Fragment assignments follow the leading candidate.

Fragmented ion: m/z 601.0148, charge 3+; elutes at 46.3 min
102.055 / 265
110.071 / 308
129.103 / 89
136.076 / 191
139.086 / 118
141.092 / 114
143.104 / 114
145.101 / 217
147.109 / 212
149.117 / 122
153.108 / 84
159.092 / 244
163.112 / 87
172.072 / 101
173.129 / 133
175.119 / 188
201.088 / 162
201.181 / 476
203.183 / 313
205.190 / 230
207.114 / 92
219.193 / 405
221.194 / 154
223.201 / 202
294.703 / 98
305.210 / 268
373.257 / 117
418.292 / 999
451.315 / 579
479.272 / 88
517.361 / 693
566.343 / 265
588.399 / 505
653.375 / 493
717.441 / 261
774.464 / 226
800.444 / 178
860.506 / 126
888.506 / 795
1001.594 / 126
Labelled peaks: y_1 (451.315); y_2 (566.343); y_3 (653.375); y_4 (800.444); b_1 (418.292); b_2 (517.361); b_3 (588.399); b_4 (717.441); b_5 (774.464); b_6 (888.506); b_7 (1001.594); a_6 (860.506); int(GN) (172.072); int(AE) (201.088); immonium E (102.055); intact tag (305.210)
Call: (+304.21)-LVAEGNLFSDK(+304.21)
Confidence in the match: confident
Modifications: an iTRAQ 8-plex tag on the N-terminus and an iTRAQ 8-plex tag on K11; Theoretical neutral mass: 1800.0243 Da; Error: -0.9 ppm; Explained intensity: 58%; Order not fixed by the main ion series: none

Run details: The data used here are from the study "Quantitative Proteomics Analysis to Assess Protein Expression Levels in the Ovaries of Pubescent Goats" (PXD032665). The sample originates from Capra hircus. Sample conditions: strain: Anhui white goat; material: ovary; itraq mix: prepubertal and pubertal ovaries. Proteins were cut into peptides with trypsin. Instrument | Q Exactive HF.